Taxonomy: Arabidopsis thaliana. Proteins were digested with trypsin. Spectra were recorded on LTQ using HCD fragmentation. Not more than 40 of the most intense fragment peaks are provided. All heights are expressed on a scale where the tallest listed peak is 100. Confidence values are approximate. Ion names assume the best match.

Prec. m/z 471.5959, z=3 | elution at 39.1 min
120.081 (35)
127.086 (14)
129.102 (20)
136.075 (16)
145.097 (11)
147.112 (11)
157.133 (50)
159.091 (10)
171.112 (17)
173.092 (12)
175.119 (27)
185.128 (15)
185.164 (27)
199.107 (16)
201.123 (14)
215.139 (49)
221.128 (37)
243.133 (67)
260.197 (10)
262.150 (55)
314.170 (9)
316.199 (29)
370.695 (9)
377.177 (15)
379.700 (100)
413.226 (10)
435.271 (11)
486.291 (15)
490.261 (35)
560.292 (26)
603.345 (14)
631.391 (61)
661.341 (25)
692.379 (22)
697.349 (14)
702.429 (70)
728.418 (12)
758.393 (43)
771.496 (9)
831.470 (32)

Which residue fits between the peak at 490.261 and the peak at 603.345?
The interval measures 113.084 and matches leucine or isoleucine (L/I), residue mass 113.084.

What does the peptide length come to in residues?
It contains 12 residues.

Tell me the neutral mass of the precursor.
1411.766 Da, which is the difference m/z − 1.00728 multiplied by 3.

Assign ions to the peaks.
y(1) +R (175.12), y(2) +S (262.15), y(3) +D (377.18), y(4) +L (490.26), y(5) +L (603.35), b(6) (697.35), a(2) (201.12)

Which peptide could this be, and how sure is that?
{"DLKPENLLLDSR": "99%"}

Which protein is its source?
SNF1-related protein kinase catalytic subunit alpha KIN11 (KIN11, P92958), residues 143 to 154; the same sequence is also encoded elsewhere (other genes: 1).

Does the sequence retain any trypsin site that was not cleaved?
Zero missed sites.